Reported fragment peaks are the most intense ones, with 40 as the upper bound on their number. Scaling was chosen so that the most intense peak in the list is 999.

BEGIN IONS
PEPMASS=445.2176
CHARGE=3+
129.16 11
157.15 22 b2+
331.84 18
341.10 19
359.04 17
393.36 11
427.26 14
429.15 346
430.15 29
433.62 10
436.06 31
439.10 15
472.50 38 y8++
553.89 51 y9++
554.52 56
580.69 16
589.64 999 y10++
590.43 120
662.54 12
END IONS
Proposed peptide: GVAYVHNTESEK
Confidence in the match: good, 90%
PTMs: none | Precursor mass error: -0.0 ppm | Share of listed intensity explained: 60% | Cleavages seen: 3 of 11 | Neutral mass: 1332.631 Da

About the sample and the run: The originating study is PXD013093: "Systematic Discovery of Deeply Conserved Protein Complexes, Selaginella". The specimen is from Selaginella moellendorffii. The proteins were cleaved with trypsin. The spectra were recorded on Orbitrap Fusion Lumos. Fragment tolerance: 0.5 m/z.